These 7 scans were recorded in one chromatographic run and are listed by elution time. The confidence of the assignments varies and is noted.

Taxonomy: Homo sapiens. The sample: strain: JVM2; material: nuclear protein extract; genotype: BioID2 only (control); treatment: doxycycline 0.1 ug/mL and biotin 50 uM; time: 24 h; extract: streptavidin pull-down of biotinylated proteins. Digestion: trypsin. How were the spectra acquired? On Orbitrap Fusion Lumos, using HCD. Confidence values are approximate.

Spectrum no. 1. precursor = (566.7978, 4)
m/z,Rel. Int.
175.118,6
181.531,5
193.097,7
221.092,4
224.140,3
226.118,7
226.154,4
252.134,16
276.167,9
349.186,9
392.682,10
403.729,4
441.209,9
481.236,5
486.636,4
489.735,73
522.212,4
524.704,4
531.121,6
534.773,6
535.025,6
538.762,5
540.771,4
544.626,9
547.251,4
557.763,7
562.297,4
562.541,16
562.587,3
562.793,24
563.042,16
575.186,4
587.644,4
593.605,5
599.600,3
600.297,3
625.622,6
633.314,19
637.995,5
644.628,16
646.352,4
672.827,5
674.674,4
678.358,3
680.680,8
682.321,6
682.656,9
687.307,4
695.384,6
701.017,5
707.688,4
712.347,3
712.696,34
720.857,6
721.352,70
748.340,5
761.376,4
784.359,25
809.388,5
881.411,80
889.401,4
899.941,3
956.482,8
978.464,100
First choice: KPQLNNKPQRPSQN[Deamidated]GC[Carbamidomethyl]QIR
Probability correct: 75%
Lower-ranked matches: other (prob. 25%)
Peaks accounted for:
175.118  y1
633.314  y5
748.340  y6
672.827  y11(2+)
721.352  y12(2+)
481.236  y12(3+)
712.696  y18(3+)
534.773  y18(4+)
226.154  b2
695.384  b6
544.626  b14(3+)
712.347  y12-H2O(2+)
678.358  b6-NH3
403.729  b7-NH3(2+)
562.297  precursor-H2O(4+)
562.541  precursor-NH3(4+)
535.025  y18(4+) isotope
562.793  precursor-NH3(4+) isotope
563.042  precursor-NH3(4+) 2nd isotope

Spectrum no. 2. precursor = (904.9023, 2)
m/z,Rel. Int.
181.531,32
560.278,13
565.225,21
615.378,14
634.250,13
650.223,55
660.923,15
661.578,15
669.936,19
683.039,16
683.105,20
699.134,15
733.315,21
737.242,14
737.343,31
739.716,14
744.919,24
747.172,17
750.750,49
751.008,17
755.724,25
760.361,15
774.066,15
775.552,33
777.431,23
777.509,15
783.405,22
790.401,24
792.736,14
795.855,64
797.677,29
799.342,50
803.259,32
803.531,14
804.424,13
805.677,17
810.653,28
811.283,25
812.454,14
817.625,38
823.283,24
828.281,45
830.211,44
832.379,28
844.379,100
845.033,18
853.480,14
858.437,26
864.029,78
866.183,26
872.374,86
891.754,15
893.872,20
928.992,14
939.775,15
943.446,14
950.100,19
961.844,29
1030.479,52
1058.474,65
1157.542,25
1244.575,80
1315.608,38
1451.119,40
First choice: TDYNASVS[Formyl]VPDSSGPER
Probability correct: 35%
Lower-ranked matches: other (prob. 65%)
Peaks accounted for:
844.379  y8
943.446  y9
1058.474  y10
1157.542  y11
1244.575  y12
1315.608  y13
565.225  b5
634.250  b6-H2O
733.315  b7-H2O

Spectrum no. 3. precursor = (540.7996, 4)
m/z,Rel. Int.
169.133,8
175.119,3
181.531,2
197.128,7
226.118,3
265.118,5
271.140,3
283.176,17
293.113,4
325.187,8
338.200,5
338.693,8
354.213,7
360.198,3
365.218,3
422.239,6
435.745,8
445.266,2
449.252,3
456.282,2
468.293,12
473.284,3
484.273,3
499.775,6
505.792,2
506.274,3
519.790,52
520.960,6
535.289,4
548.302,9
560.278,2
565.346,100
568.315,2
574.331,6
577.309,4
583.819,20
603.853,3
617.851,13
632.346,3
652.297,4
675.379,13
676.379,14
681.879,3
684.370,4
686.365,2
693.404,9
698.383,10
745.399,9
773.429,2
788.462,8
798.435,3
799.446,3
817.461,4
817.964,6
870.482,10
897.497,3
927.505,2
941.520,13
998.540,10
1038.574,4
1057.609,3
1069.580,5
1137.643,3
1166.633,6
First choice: AGPPVPASHIAPAPVQPPM[Carbamidomethyl]IR
Probability correct: 40%
Lower-ranked matches: other (prob. 60%)
Peaks accounted for:
175.119  y1
798.435  y6
897.497  y7
449.252  y7(2+)
226.118  b3
422.239  b5
927.505  b10
998.540  b11
499.775  b11(2+)
548.302  b12(2+)
1166.633  b13
583.819  b13(2+)
632.346  b14(2+)
681.879  b15(2+)

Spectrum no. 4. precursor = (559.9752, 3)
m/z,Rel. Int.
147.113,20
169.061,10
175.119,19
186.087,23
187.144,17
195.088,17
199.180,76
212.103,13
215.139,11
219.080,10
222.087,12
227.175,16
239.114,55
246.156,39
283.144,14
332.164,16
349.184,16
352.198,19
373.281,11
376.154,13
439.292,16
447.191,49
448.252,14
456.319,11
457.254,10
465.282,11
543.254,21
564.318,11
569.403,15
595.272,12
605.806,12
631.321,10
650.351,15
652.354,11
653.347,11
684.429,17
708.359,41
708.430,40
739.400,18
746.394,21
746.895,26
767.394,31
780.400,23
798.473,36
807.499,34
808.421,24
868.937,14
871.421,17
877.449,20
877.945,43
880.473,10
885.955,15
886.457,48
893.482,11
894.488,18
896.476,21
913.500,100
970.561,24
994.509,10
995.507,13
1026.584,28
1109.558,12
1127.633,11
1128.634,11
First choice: KESYSIYVYK[Carboxymethyl]VLK
Probability correct: 35%
Lower-ranked matches: other (prob. 65%)
Peaks accounted for:
147.113  y1
708.430  y5
807.499  y6
970.561  y7
595.272  b5
708.359  b6
871.421  b7

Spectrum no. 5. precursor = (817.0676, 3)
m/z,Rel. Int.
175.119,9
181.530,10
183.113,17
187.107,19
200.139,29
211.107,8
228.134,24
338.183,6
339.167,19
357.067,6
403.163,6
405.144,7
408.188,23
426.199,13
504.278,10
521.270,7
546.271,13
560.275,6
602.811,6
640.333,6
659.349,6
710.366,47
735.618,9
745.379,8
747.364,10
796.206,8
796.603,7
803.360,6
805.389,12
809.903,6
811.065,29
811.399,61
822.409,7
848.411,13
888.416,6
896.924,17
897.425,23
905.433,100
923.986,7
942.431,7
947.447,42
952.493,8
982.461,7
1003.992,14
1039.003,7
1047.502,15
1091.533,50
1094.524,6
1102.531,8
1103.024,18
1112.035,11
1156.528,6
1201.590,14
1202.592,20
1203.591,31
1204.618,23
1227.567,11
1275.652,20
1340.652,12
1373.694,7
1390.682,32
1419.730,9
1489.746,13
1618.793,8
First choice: no reliable match

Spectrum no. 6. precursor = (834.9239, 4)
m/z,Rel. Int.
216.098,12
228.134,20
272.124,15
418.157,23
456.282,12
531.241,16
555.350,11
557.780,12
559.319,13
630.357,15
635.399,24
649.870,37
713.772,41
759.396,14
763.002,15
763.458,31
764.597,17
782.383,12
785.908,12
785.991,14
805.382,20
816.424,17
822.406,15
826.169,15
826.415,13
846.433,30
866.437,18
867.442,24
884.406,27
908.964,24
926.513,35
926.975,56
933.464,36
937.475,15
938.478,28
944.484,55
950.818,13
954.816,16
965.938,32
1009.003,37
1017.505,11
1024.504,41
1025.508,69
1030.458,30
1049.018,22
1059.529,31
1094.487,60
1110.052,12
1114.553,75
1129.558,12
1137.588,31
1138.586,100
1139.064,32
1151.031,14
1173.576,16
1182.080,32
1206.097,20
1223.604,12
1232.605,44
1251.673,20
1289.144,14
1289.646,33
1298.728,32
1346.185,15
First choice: unidentified

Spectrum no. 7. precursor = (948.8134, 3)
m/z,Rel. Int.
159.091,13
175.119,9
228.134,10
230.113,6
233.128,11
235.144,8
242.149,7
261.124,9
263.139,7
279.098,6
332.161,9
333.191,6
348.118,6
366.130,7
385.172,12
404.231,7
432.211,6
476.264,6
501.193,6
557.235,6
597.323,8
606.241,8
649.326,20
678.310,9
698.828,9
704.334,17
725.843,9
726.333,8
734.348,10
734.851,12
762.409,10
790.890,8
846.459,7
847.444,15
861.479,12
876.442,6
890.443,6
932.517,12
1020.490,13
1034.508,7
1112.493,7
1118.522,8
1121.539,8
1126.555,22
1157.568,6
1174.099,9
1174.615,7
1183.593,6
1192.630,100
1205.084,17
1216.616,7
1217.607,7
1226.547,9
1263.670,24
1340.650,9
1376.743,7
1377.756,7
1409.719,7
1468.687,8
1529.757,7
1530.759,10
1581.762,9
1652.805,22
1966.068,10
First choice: no reliable match